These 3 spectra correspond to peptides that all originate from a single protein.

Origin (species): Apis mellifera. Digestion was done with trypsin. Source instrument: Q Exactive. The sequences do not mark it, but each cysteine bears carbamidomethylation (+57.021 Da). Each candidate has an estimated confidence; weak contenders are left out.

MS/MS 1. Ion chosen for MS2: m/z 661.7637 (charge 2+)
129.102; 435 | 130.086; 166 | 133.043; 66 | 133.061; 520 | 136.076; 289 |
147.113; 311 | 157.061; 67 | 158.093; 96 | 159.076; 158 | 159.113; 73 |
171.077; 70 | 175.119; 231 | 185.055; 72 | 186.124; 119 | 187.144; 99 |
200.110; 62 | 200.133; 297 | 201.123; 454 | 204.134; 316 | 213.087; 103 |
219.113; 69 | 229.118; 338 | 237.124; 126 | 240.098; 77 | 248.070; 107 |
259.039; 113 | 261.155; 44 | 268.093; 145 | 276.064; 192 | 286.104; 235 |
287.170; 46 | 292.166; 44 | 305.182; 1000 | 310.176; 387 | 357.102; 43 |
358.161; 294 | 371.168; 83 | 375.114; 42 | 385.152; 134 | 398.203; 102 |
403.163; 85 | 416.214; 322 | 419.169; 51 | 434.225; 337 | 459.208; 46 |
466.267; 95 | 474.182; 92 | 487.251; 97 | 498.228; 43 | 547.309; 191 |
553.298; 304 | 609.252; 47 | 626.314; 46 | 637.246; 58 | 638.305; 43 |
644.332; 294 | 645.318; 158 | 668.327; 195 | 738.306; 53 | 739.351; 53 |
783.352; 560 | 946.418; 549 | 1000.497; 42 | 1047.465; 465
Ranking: {"DCTYDDSGVYK": "99%"}
Labelled peaks:
783.352	y7
946.418	y8
1047.465	y9
129.102	y1-H2O
310.176	y2
147.113	y1
553.298	y5
136.076	Y immonium
668.327	y6
276.064	b2
130.086	y1-NH3
248.070	a2
466.267	y4
133.043	C(cam) immonium
292.166	y2-H2O
375.114	internal DDSG

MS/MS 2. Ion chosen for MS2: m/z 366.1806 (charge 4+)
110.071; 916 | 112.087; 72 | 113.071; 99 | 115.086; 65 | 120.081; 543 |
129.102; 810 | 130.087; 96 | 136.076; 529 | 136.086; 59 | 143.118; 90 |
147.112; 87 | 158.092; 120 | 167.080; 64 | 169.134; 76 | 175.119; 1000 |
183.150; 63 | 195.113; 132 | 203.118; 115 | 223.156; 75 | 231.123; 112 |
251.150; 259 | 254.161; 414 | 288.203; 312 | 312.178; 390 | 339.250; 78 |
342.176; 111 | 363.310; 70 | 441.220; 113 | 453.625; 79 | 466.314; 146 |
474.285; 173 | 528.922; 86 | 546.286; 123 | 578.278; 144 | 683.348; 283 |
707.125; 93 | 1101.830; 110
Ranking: {"RPLVEECHEHR": "99%"}
Labelled peaks:
175.119	y1
110.071	H immonium
254.161	b2
312.178	y2
466.314	b4
578.278	y4
158.092	y1-NH3
441.220	y3
339.250	a3
112.087	R-NH3 immonium

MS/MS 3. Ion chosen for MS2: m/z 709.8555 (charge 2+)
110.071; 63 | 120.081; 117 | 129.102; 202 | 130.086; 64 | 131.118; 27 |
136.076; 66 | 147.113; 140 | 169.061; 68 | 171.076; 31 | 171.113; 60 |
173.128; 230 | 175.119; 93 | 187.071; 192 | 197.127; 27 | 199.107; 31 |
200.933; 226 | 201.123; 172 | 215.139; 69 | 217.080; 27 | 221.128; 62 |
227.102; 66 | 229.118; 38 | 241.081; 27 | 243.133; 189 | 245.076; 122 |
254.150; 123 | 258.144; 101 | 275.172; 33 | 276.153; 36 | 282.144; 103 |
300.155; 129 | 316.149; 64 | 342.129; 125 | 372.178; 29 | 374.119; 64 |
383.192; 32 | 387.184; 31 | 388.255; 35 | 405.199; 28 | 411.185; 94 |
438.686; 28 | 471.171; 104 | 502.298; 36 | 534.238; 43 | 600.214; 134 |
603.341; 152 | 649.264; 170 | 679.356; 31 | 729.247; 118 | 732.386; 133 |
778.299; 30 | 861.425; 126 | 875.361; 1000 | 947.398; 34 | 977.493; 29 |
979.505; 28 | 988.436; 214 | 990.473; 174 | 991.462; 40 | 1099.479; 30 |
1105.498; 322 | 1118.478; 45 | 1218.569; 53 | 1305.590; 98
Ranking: {"ISIDEEETNLQK": "99%"}
Labelled peaks:
1105.498	y9
173.128	a2
129.102	y1-H2O
990.473	y8
201.123	b2
603.341	y5
147.113	y1
732.386	y6
861.425	y7
258.144	y2-NH3
316.149	internal SID
374.119	internal DEE
130.086	y1-NH3
1218.569	y10
502.298	y4
388.255	y3
275.172	y2

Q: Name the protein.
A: Obscurin isoform X1 (408830, A0A7M7LMT7).